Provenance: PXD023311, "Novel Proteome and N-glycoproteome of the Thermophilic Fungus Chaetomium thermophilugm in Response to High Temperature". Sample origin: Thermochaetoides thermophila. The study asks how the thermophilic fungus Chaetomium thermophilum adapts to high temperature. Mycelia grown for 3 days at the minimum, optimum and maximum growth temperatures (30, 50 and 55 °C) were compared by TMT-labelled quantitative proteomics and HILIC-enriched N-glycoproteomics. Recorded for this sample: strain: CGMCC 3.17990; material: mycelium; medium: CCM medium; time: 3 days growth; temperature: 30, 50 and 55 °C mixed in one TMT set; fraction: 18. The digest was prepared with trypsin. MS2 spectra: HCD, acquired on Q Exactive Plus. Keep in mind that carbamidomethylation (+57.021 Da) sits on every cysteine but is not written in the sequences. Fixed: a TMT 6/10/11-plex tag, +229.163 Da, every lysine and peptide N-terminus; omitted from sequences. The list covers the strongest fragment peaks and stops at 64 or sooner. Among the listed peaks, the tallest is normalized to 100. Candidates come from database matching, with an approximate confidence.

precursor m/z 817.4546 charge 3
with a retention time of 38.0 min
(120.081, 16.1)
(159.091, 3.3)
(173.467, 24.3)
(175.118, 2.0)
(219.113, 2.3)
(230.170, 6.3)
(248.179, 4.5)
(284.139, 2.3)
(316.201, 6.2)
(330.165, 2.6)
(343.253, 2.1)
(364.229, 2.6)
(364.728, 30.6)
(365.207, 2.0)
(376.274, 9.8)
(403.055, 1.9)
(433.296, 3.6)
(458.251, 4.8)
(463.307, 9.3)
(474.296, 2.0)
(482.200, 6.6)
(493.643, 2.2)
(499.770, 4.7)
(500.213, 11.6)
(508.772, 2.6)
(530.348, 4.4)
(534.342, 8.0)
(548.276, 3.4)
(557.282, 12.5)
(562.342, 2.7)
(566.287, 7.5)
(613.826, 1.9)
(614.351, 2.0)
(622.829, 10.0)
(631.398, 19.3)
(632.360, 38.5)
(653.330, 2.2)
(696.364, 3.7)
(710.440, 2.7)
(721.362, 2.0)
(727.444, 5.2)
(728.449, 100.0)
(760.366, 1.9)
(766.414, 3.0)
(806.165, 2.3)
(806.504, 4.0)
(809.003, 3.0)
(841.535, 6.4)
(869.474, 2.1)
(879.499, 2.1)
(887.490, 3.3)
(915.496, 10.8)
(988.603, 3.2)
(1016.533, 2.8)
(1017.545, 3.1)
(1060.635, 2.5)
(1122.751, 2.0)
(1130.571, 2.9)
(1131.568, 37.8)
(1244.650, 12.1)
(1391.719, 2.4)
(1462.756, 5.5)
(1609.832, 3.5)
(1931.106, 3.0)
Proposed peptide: LMGTPWTDLFAFLPPASK
Chance of being right: 99%
Competing matches: none found
Formula: C112[13C]8H182N22[15N]2O28S
Theoretical neutral mass: 2449.3485 Da
Mass error: -2.7 ppm
Matched intensity: 71%
Cleavages seen: 15 of 17
Precursor neutral mass: 2449.342 Da
Residues the ladder does not order: G3-T4, P5-W6
Matched peaks: 376.274 = y1 +K | 463.307 = y2 +S | 534.342 = y3 +A | 631.398 = y4 +P | 316.201 = y4^2+ | 728.449 = y5 +P | 364.728 = y5^2+ | 841.535 = y6 +L | 988.603 = y7 +F | 343.253 = b1 +L | 474.296 = b2 +M | 632.360 = b4 +GT | 915.496 = b6 +PW | 1016.533 = b7 +T | 1131.568 = b8 +D | 1244.650 = b9 +L | 1391.719 = b10 +F | 1462.756 = b11 +A | 1609.832 = b12 +F | 710.440 = y5-H2O | 614.351 = b4-H2O | 219.113 = internal FA | 284.139 = internal PW | 330.165 = internal TDL | 500.213 = internal PWTD | 760.366 = internal PWTDLF | 120.081 = F immonium | 159.091 = W immonium | 230.170 = intact tag | 1017.545 = b7 isotope